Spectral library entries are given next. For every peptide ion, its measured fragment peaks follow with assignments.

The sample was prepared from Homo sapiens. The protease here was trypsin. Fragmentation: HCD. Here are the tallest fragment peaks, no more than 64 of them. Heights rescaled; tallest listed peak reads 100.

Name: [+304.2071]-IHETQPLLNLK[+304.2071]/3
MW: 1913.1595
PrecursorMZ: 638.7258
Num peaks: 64
110.071 39 immonium H
159.091 9
183.149 50 internal-PL-CO
200.139 7 internal-LN-CO
211.144 33 internal-PL
228.134 7 internal-LN
230.113 6 internal-TQ
230.171 16
264.185 9
267.108 6 internal-HE
278.182 45 b2²⁺
305.215 19 whole tag
324.228 7 internal-PLL
328.707 13
342.704 58 b3²⁺
370.225 9
371.214 8
379.727 7
384.222 69 b4-H2O²⁺
388.289 10
390.304 16 a1
392.735 18
393.227 44 b4²⁺
401.741 23
418.299 61 b1
421.246 11
434.254 17
435.243 27
438.270 10 internal-PLLN
439.244 6
443.259 20
448.251 68 b5-H2O²⁺
451.320 100 y1
457.256 87 b5²⁺
483.272 5
483.769 8
496.779 5 b6-H2O²⁺
497.272 7 b6-NH3²⁺
505.782 38 b6²⁺
527.363 10 a2
548.329 9
553.813 6 b7-NH3²⁺
555.357 50 b2
562.323 9 b7²⁺
564.403 45 y2
574.389 6
656.404 7 a3
661.420 12 y3-NH3
678.446 79 y3
684.399 34 b3
689.414 10
741.418 5
767.436 16 b4-H2O
774.503 8 y4-NH3
785.446 29 b4
791.529 54 y4
802.483 11
869.479 4
885.510 10 a5
895.494 11 b5-H2O
904.613 8 y5
913.505 36 b5
984.643 5 y6-NH3
1001.666 21 y6
Match confidence: very high

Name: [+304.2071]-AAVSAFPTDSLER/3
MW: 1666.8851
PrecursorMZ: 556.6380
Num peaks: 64
110.071 19
116.071 3
120.081 100 immonium F
136.076 12
158.093 3 y1-NH3
169.097 3
171.113 6 internal-AV
175.119 19 y1
199.108 3 internal-PT
201.123 2 internal-SL
207.643 2
226.119 2
227.752 2
230.172 4
246.077 3
287.134 2 y2-NH3
305.215 8 whole tag
308.194 11
314.135 3 internal-PTD
348.259 3 a1
376.254 16 b1
388.290 2
401.167 3 internal-PTDS
409.205 5 y7²⁺
409.708 6
418.298 4
419.296 3 a2
433.275 4
442.275 2
447.290 36 b2
451.321 8
486.261 2 y4-H2O
504.277 20 y4
508.343 6
518.363 3 a3
531.384 3
532.342 2
546.358 18 b3
564.314 4
565.318 5
596.336 2
607.410 2
615.379 27 b4-H2O
619.304 12 y5
633.390 26 b4
635.343 3
636.354 6
637.354 6
676.436 4 a5
686.416 12 b5-H2O
704.427 22 b5
707.389 3
708.389 5
720.350 20 y6
730.335 3
791.424 2
799.393 5 y7-H2O
800.391 7
801.380 3
817.403 39 y7
823.502 2
852.501 3
964.474 3 y8
965.478 4
Match confidence: very high